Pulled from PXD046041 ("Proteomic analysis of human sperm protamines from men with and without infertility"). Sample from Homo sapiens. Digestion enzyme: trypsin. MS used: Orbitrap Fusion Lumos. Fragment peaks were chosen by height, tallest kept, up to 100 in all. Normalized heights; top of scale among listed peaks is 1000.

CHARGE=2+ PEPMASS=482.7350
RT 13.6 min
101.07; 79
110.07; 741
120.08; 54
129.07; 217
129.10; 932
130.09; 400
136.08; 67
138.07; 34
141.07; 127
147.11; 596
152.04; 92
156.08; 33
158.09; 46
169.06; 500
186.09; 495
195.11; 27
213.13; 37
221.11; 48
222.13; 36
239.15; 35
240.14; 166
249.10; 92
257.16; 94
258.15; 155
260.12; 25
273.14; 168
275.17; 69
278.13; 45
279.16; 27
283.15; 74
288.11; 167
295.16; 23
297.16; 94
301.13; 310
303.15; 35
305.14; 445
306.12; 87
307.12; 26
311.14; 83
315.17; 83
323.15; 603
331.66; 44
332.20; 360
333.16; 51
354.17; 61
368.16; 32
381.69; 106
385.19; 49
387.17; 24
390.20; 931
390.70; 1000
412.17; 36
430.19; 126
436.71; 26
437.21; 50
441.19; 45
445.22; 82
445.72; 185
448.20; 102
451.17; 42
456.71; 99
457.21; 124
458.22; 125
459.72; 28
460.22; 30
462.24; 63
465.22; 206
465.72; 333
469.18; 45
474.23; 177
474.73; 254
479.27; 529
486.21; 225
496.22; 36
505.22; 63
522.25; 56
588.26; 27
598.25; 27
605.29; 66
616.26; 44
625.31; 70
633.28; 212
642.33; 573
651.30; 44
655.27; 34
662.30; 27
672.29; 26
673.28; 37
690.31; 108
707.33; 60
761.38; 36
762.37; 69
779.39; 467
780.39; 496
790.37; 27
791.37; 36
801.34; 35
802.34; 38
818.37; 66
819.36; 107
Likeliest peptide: GQHYFGQK
Estimated probability: 99%
Close rivals: none found
Mods: none
Elemental formula: C44H61N13O12
Mass error: -0.8 ppm
Cleavages seen: 6 of 7
Species: Homo sapiens
Neutral mass: 963.455 Da
Stretches of unproven order: G1-Q2
Peaks accounted for: 101.07 [imm(Q)] | 110.07 [imm(H)] | 120.08 [imm(F)] | 129.10 [y1-18] | 130.09 [y1-17] | 136.08 [imm(Y)] | 147.11 [y1] | 158.09 [a2] | 169.06 [b2-17] | 186.09 [b2] | 240.14 [y4^2] | 257.16 [y2-18] | 258.15 [y2-17] | 273.14 [int(HY-28)] | 275.17 [y2] | 283.15 [int(YF-28)] | 295.16 [a3] | 301.13 [int(HY)] | 305.14 [b3-18] | 306.12 [b3-17] | 311.14 [int(YF)] | 315.17 [y3-17] | 323.15 [b3] | 332.20 [y3] | 333.16 [int(FGQ)] | 368.16 [int(YFG)] | 381.69 [y6-17^2] | 390.20 [y6^2] | 445.72 [y7-17^2] | 448.20 [int(HYF)] | 458.22 [a4] | 462.24 [y4-17] | 469.18 [b4-17] | 474.23 [precursor-17^2] | 479.27 [y4] | 486.21 [b4] | 496.22 [int(YFGQ)] | 505.22 [int(HYFG)] | 605.29 [a5] | 616.26 [b5-17] | 625.31 [y5-17] | 633.28 [b5] | 642.33 [y5] | 672.29 [b6-18] | 673.28 [b6-17] | 690.31 [b6] | 779.39 [y6] | 790.37 [a7] | 801.34 [b7-17] | 818.37 [b7]